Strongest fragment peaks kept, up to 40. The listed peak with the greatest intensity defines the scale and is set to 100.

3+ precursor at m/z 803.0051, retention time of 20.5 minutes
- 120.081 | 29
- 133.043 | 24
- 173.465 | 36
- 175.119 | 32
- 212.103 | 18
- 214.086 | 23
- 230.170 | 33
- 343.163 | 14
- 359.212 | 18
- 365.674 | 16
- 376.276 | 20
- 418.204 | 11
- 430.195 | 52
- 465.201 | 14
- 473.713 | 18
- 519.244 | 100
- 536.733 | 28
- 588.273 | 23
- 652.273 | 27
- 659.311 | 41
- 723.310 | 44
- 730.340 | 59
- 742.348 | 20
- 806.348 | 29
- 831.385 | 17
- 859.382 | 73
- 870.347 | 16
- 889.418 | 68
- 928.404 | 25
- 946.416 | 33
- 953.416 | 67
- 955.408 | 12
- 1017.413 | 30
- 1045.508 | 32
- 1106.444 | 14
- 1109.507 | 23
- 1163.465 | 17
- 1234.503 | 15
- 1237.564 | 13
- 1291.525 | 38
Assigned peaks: 175.119 y1 +R; 418.204 y3 +QD; 652.273 y5 +SM[+15.9949]; 723.310 y6 +A; 870.347 y7 +M[+15.9949]; 1017.413 y8 +F; 359.212 b1 +[+229.1629]-E; 519.244 b2 +C[+57.0215]; 730.340 b4 +PN; 859.382 b5 +E; 946.416 b6 +S; 1106.444 b7 +C[+57.0215]; 1163.465 b8 +G; 1234.503 b9 +A; 1291.525 b10 +G; 588.273 y5-CH4SO; 659.311 y6-CH4SO; 806.348 y7-CH4SO; 953.416 y8-CH4SO; 1109.507 y10-CH4SO; 1237.564 y12-CH4SO; 928.404 b6-H2O; 831.385 a5; 212.103 int. PN; 120.081 Imm-F; 133.043 Imm-C(cam); 230.170 tag ion
Leading candidate: [+229.1629]-EC[+57.0215]PNESC[+57.0215]GAGVFM[+15.9949]ASM[+15.9949]QDR
Match probability: 0.99
Molecular formula: C92[13C]4H152N27[15N]O36S4
Theoretical neutral mass: 2405.9911 Da
Bond coverage: 15 of 18
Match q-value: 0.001
Protein match: 40S ribosomal protein S27a-like protein (CTHT_0018840, G0S2X5)
Location: 120-138
Protein's organism: Chaetomium thermophilum

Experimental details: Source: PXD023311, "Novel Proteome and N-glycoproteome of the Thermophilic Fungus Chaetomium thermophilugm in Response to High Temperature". Derived from Thermochaetoides thermophila. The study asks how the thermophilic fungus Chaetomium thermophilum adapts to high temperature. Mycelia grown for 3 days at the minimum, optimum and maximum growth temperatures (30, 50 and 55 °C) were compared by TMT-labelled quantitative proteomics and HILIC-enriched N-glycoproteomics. The sample: strain: CGMCC 3.17990; material: mycelium; medium: CCM medium; time: 3 days growth; temperature: 30, 50 and 55 °C mixed in one TMT set; fraction: 3. Proteolysis was carried out with trypsin. Spectra were recorded on Q Exactive Plus using HCD fragmentation.